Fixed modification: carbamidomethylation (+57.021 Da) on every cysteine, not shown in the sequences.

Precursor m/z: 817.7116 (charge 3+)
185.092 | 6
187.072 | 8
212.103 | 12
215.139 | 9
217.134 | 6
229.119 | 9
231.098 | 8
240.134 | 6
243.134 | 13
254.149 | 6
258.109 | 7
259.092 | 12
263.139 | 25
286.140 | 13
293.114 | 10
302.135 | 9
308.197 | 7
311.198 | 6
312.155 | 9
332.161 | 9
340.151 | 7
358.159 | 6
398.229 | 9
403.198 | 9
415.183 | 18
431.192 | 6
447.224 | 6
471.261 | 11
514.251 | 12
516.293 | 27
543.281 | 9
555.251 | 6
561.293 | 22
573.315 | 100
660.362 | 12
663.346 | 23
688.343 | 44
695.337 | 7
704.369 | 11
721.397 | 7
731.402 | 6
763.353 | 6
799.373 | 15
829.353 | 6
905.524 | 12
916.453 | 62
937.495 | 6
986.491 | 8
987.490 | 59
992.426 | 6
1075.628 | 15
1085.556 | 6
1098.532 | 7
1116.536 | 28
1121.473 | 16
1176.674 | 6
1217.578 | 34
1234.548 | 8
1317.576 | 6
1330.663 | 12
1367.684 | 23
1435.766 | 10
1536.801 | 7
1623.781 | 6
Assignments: y2 +PF (263.139); y4 +PR (516.293); y5 +G (573.315); y6 +D (688.343); y8 +VE (916.453); y9 +A (987.490); y10 +E (1116.536); y11 +T (1217.578); y12 +L (1330.663); b3 +GVE (286.140); b4 +E (415.183); b5 +V (514.251); b8 +EGE (829.353); b9 +Y (992.426); b10 +E (1121.473); b11 +L (1234.548); y7-H2O (799.373); y10-H2O (1098.532); b12-H2O (1317.576); int(EG) (187.072); int(LT) (215.139); int(VE) (229.119); int(TE) (231.098); int(EL) (243.134); int(EE) (259.092); int(EY) (293.114); int(TEA) (302.135); int(VEE-H2O) (340.151); int(VEE) (358.159)
Sequence: GVEEVEGEYELTEAVEDGPRPF
Conf.: very strong
Molecular formula: C107H159N25O41; Error: +0.2 ppm; Share of listed intensity explained: 65%; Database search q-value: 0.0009; Protein: Large ribosomal subunit protein uL18 (RPL5, P26321); Cleavage: one end was not made by the enzyme

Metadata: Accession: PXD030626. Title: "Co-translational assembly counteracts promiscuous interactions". The sample is from Saccharomyces cerevisiae. Recorded for this sample: material: affinity pull-down eluate. Peptides were produced with trypsin as the protease. For these measurements the instrument was Orbitrap Fusion Lumos. Processing: isotope clusters collapsed and converted to charge 1; other peaks left as measured.